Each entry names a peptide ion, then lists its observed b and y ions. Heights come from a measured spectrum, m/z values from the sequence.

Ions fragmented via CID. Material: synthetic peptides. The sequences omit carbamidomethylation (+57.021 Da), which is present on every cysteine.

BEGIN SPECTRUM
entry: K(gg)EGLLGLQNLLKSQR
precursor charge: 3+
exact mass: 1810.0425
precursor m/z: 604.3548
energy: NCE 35
1. 271.650 (3) "b4++"
2. 303.178 (1) "y2+"
3. 316.198 (2) "y5++"
4. 328.192 (1) "b5++"
5. 356.703 (2) "b6++"
6. 372.188 (12) "b2+"
7. 372.740 (2) "y6++"
8. 390.210 (15) "y3+"
9. 413.245 (3) "b7++"
10. 429.209 (5) "b3+"
11. 493.791 (3) "y8++"
12. 518.305 (16) "y4+"
13. 534.296 (3) "b9++"
14. 542.293 (9) "b4+"
15. 550.333 (3) "y9++"
16. 578.844 (45) "y10++"
17. 590.838 (7) "b10++"
18. 631.389 (17) "y5+"
19. 635.385 (29) "y11++"
20. 647.380 (1) "b11++"
21. 655.377 (10) "b5+"
22. 691.928 (11) "y12++"
23. 711.427 (4) "b12++"
24. 712.399 (7) "b6+"
25. 720.438 (100) "y13++"
26. 744.473 (4) "y6+"
27. 754.943 (1) "b13++"
28. 784.960 (17) "y14++"
29. 818.973 (1) "b14++"
30. 825.483 (3) "b7+"
31. 858.516 (5) "y7+"
32. 953.541 (2) "b8+"
33. 986.574 (2) "y8+"
END SPECTRUM

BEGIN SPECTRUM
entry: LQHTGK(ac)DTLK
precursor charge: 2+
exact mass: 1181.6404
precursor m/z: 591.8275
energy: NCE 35
1. 242.150 (9) "b2+"
2. 260.197 (1) "y2+"
3. 361.245 (12) "y3+"
4. 379.209 (12) "b3+"
5. 462.233 (59) "b8++"
6. 471.256 (100) "y8++"
7. 476.271 (4) "y4+"
8. 480.257 (7) "b4+"
9. 518.775 (2) "b9++"
10. 535.285 (4) "y9++"
11. 537.278 (1) "b5+"
12. 646.377 (2) "y5+"
13. 703.398 (23) "y6+"
14. 707.383 (3) "b6+"
15. 804.446 (33) "y7+"
16. 822.410 (9) "b7+"
17. 923.458 (8) "b8+"
18. 941.505 (48) "y8+"
19. 1036.542 (6) "b9+"
END SPECTRUM

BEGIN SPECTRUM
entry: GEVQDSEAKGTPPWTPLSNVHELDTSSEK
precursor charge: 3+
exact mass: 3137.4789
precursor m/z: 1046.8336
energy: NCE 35
1. 363.187 (2) "y3+"
2. 414.198 (1) "b4+"
3. 450.219 (2) "y4+"
4. 523.243 (4) "y9++"
5. 529.225 (3) "b5+"
6. 551.267 (17) "y5+"
7. 600.281 (2) "b12++"
8. 616.257 (2) "b6+"
9. 629.799 (3) "y11++"
10. 648.807 (2) "b13++"
11. 666.294 (6) "y6+"
12. 673.315 (6) "y12++"
13. 745.300 (4) "b7+"
14. 778.384 (43) "y14++"
15. 779.378 (22) "y7+"
16. 792.370 (11) "b15++"
17. 816.337 (5) "b8+"
18. 828.907 (17) "y15++"
19. 840.897 (3) "b16++"
20. 897.439 (3) "b17++"
21. 908.421 (10) "y8+"
22. 921.947 (1) "y16++"
23. 940.955 (8) "b18++"
24. 944.432 (5) "b9+"
25. 970.473 (3) "y17++"
26. 997.976 (5) "b19++"
27. 1001.453 (9) "b10+"
28. 1019.000 (100) "y18++"
29. 1069.524 (3) "y19++"
30. 1098.034 (14) "y20++"
31. 1102.501 (36) "b11+"
32. 1116.040 (7) "b21++"
33. 1144.548 (6) "y10+"
34. 1162.082 (9) "y21++"
35. 1180.561 (6) "b22++"
36. 1197.600 (11) "y22++"
37. 1199.554 (2) "b12+"
38. 1258.591 (7) "y11+"
39. 1262.122 (6) "y23++"
40. 1294.617 (18) "b24++"
41. 1296.607 (5) "b13+"
42. 1305.638 (14) "y24++"
43. 1345.623 (11) "y12+"
44. 1363.151 (17) "y25++"
45. 1388.657 (2) "b26++"
46. 1427.181 (1) "y26++"
47. 1458.707 (3) "y13+"
48. 1476.715 (1) "y27++"
49. 1482.686 (5) "b14+"
50. 1496.694 (6) "b28++"
51. 1555.760 (24) "y14+"
52. 1583.734 (9) "b15+"
53. 1656.807 (5) "y15+"
END SPECTRUM

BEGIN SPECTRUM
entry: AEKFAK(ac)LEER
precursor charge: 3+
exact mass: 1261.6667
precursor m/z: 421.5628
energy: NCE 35
1. 175.119 (4) "y1+"
2. 201.087 (17) "b2+"
3. 217.106 (2) "y3++"
4. 273.648 (10) "y4++"
5. 304.162 (12) "y2+"
6. 329.182 (3) "b3+"
7. 358.701 (60) "y5++"
8. 359.200 (8) "b6++"
9. 394.219 (5) "y6++"
10. 415.742 (26) "b7++"
11. 433.204 (46) "y3+"
12. 467.753 (6) "y7++"
13. 476.250 (1) "b4+"
14. 480.263 (5) "b8++"
15. 531.801 (100) "y8++"
16. 544.785 (2) "b9++"
17. 546.288 (57) "y4+"
18. 547.287 (19) "b5+"
19. 596.322 (15) "y9++"
20. 716.394 (2) "y5+"
21. 717.393 (15) "b6+"
22. 830.477 (2) "b7+"
23. 934.499 (1) "y7+"
END SPECTRUM

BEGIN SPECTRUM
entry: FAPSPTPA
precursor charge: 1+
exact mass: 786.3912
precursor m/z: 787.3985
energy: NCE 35
1. 385.208 (19) "y4+"
2. 403.198 (1) "b4+"
3. 472.240 (2) "y5+"
4. 569.293 (100) "y6+"
5. 601.298 (24) "b6+"
6. 640.330 (2) "y7+"
7. 698.351 (1) "b7+"
END SPECTRUM

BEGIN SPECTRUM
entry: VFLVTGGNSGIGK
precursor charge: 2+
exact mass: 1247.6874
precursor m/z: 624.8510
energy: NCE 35
1. 204.134 (6) "y2+"
2. 247.144 (19) "b2+"
3. 317.218 (2) "y3+"
4. 360.228 (35) "b3+"
5. 374.240 (3) "y4+"
6. 459.297 (26) "b4+"
7. 461.272 (8) "y5+"
8. 501.783 (13) "y11++"
9. 560.344 (15) "b5+"
10. 575.315 (8) "y6+"
11. 617.366 (6) "b6+"
12. 632.336 (13) "y7+"
13. 674.387 (2) "b7+"
14. 689.358 (58) "y8+"
15. 788.430 (2) "b8+"
16. 790.405 (100) "y9+"
17. 875.462 (3) "b9+"
18. 889.474 (41) "y10+"
19. 932.484 (2) "b10+"
20. 1002.558 (31) "y11+"
21. 1045.568 (22) "b11+"
22. 1102.589 (3) "b12+"
END SPECTRUM

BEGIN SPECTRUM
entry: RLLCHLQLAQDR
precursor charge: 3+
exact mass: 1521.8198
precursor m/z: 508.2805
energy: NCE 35
1. 175.119 (13) "y1+"
2. 270.192 (2) "b2+"
3. 272.157 (1) "b4++"
4. 290.146 (3) "y2+"
5. 340.687 (49) "b5++"
6. 365.696 (2) "y6++"
7. 383.277 (17) "b3+"
8. 397.229 (39) "b6++"
9. 418.204 (11) "y3+"
10. 422.238 (9) "y7++"
11. 461.258 (100) "b7++"
12. 489.242 (44) "y4+"
13. 490.767 (9) "y8++"
14. 517.800 (9) "b8++"
15. 543.307 (21) "b4+"
16. 553.319 (6) "b9++"
17. 570.783 (2) "y9++"
18. 602.326 (75) "y5+"
19. 617.348 (5) "b10++"
20. 627.325 (1) "y10++"
21. 674.861 (33) "b11++"
22. 680.366 (68) "b5+"
23. 683.867 (4) "y11++"
24. 730.384 (62) "y6+"
25. 793.450 (12) "b6+"
26. 843.468 (15) "y7+"
27. 921.509 (3) "b7+"
END SPECTRUM

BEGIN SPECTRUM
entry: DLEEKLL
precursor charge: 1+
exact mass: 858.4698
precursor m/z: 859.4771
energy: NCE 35
1. 358.161 (1) "b3+"
2. 373.281 (1) "y3+"
3. 487.203 (3) "b4+"
4. 502.324 (13) "y4+"
5. 615.298 (40) "b5+"
6. 631.366 (3) "y5+"
7. 728.383 (100) "b6+"
8. 744.450 (11) "y6+"
END SPECTRUM

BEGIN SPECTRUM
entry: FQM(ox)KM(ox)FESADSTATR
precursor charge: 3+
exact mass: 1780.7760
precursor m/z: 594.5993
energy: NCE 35
1. 175.119 (4) "y1+"
2. 276.134 (24) "b2+"
3. 325.659 (4) "y6++"
4. 347.204 (24) "y3+"
5. 349.654 (4) "b5++"
6. 361.177 (2) "y7++"
7. 404.693 (4) "y8++"
8. 423.170 (20) "b3+"
9. 448.251 (27) "y4+"
10. 487.709 (82) "b7++"
11. 531.225 (44) "b8++"
12. 535.283 (89) "y5+"
13. 542.749 (13) "y10++"
14. 551.265 (13) "b4+"
15. 566.744 (89) "b9++"
16. 616.267 (9) "y11++"
17. 624.257 (38) "b10++"
18. 650.310 (100) "y6+"
19. 667.773 (31) "b11++"
20. 680.314 (24) "y12++"
21. 698.300 (13) "b5+"
22. 721.348 (44) "y7+"
23. 753.832 (49) "y13++"
24. 804.339 (11) "b14++"
25. 808.380 (64) "y8+"
26. 817.861 (13) "y14++"
27. 845.368 (4) "b6+"
28. 937.422 (9) "y9+"
29. 974.411 (11) "b7+"
30. 1084.491 (2) "y10+"
END SPECTRUM